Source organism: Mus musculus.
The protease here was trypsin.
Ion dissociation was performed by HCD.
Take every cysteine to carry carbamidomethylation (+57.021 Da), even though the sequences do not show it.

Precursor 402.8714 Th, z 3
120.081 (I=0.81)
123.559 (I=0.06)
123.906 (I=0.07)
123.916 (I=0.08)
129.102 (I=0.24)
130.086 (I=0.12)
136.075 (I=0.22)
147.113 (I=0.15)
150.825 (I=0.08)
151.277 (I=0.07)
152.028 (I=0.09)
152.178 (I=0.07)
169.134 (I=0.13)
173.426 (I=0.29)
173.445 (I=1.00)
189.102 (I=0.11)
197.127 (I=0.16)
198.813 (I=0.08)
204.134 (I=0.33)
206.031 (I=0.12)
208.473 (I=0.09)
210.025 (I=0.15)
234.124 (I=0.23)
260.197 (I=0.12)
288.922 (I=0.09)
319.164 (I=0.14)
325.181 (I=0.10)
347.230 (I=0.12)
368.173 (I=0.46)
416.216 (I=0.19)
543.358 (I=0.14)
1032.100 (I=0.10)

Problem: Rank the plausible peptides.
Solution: MVHYLFPDGK
Posterior probability: 99%

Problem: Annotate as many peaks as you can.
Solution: y1 (147.113) | y2 (204.134) | y3 (319.164) | y4 (416.216) | b3 (368.173) | y1-H2O (129.102) | y1-NH3 (130.086) | immonium F (120.081) | immonium Y (136.075)

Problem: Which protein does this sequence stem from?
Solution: Protein DPCD (Dpcd, Q8BPA8), residues 25 to 34.

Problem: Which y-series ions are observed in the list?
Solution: y1, y2, y3 and y4.

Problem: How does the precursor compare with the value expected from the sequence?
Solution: m/z calculated: 402.8707. Resulting error: +1.7 ppm.

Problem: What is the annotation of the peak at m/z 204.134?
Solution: m/z: 204.134 | Ion: y2 | Description: the last 2 residues (GK), charge 1+